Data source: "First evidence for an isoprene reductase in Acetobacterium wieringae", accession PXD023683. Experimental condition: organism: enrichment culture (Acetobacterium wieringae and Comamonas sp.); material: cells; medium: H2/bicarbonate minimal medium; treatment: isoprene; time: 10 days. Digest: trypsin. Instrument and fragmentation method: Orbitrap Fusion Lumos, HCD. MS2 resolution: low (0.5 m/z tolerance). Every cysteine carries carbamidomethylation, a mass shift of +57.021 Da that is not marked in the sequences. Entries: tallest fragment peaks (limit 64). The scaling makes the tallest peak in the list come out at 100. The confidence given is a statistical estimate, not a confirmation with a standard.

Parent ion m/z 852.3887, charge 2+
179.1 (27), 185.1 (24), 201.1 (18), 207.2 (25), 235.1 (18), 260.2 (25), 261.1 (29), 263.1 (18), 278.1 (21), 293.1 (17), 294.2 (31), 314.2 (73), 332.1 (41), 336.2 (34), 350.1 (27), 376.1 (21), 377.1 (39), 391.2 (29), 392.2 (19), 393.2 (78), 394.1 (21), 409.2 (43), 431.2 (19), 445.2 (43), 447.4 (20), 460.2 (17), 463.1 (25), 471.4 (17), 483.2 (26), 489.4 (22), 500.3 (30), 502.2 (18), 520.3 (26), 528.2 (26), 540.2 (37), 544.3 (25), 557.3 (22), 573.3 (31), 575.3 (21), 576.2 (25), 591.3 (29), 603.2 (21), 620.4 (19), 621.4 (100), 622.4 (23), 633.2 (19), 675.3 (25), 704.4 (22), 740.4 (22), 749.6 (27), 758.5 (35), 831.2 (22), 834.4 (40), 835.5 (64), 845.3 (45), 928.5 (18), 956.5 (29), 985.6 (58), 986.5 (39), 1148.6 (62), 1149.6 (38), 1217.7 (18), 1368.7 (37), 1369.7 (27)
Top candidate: [Carbamyl]-YEGYYGGIHPTEFK
Estimated confidence: fairly high
Molecular formula: C80H106N18O24
Monoisotopic mass: 1702.7627 Da
Explained intensity: 37%
Backbone bonds with an ion: 9 of 13
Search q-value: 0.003
Measured neutral mass: 1702.763 Da
Fragment matches: a1 = 179.1, b1 = 207.2, y2 = 294.2, b2 = 336.2, b3 = 393.2, b3 M+1 = 394.1, a4 = 528.2, y5 = 621.4, y5 M+1 = 622.4, y6-H2O or y13-H2O++ = 740.4, y13++ = 749.6, y6 = 758.5, y8 = 928.5, y9 = 985.6, y9 M+1 = 986.5, y10 = 1148.6, y10 M+1 = 1149.6, y12 = 1368.7, y12 M+1 = 1369.7